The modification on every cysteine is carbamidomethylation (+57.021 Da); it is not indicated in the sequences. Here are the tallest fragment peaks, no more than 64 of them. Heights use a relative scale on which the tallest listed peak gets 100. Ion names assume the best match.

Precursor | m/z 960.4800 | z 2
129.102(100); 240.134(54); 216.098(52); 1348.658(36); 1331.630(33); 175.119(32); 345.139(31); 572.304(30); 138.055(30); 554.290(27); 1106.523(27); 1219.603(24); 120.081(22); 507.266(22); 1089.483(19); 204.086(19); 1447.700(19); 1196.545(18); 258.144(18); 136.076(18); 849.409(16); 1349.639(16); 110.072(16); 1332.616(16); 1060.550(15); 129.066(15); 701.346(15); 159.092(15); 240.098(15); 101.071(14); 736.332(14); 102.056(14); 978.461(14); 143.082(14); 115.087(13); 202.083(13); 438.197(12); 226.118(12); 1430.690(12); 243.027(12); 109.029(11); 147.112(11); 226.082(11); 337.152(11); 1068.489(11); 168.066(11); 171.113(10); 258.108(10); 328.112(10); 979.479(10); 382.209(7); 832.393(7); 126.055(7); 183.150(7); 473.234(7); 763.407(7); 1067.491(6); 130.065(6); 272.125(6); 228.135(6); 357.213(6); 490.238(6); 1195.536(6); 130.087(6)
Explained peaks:
507.266  y4
736.332  y6
849.409  y7
978.461  y8
1106.523  y9
1219.603  y10
1348.658  y11
1447.700  y12
216.098  b2
345.139  b3
473.234  b4
572.304  b5
701.346  b6
490.238  y4-NH3
832.393  y7-NH3
1089.483  y9-NH3
1331.630  y11-NH3
1430.690  y12-NH3
328.112  b3-NH3
554.290  b5-H2O
357.213  internal EKV
101.071  imm(Q)
102.056  imm(E)
120.081  imm(F)
Putative peptide: TNEKVELQELNDRFAN [0.99]
PTMs: none
Elemental formula: C81H130N24O30
Calculated mass: 1918.9385 Da
Intensity explained: 43%
Backbone bonds with an ion: 10 of 15
Measured neutral mass: 1918.945 Da

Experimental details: The sample derives from Homo sapiens. Nuclear protein extraction from stimulated PBMCs, tryptic digestion, LC-MS/MS on a Q Exactive high-resolution mass spectrometer. Experimental condition: material: peripheral blood mononuclear cells; treatment: inflammatory stimulation; extract: nuclear proteins; method: Q Exactive LC-MS/MS. Peptide fragmentation: HCD.